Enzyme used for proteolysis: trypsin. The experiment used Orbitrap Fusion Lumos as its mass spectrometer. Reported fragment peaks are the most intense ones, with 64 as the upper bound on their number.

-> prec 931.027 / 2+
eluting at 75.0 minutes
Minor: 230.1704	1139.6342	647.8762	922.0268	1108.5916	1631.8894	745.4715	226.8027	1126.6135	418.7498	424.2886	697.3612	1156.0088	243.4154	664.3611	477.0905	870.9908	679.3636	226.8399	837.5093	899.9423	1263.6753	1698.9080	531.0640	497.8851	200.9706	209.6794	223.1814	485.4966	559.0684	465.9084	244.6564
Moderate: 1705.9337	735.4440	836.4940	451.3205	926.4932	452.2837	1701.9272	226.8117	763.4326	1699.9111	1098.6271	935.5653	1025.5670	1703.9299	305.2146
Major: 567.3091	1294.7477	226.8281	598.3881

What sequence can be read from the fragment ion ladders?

In neutral form, the 2+ precursor at m/z 931.027 has a mass of 1860.039 Da.

Stepping through the y ions from the C-terminus, beginning from water plus a proton (19.018):
y1 451.3205: +432.3027 = K(+304.21)
y2 598.3881: +147.0676 = F
y3 735.4440: +137.0559 = H
y4 836.4940: +101.0500 = T
y5 935.5653: +99.0713 = V
y6 1098.6271: +163.0618 = Y
y8 1294.7477: +196.1206 = possibly P + V
Step from the last y ion to MH+: 566.30 = possibly D + F, or M + M, after taking off the terminal +304.21

b series from the N-terminal end, starting value H+ (1.007):
b1 452.2837: +451.2764 = F with the terminal +304.21
b2 567.3091: +115.0254 = D
b3 664.3611: +97.0520 = P
b4 763.4326: +99.0715 = V
b5 926.4932: +163.0606 = Y
b6 1025.5670: +99.0738 = V
b7 1126.6135: +101.0465 = T
b8 1263.6753: +137.0618 = H
Subtract the last b ion from the whole peptide (MH+, less water): 579.36 = possibly F + K(+304.21)

Assigned peptide [TMTpro]-FDPVYVTHFK[TMTpro], theoretical mass 1860.043 Da.

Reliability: very strong, 99%
What each peak is: 305.2146: whole tag, 424.2886: a1, 451.3205: y1, 452.2837: b1, 567.3091: b2, 598.3881: y2, 647.8762: y8++, 664.3611: b3, 735.4440: y3, 763.4326: b4, 836.4940: y4, 922.0268: precursor-H2O++, 926.4932: b5, 935.5653: y5, 1025.5670: b6, 1098.6271: y6, 1108.5916: b7-H2O, 1126.6135: b7, 1263.6753: b8, 1294.7477: y8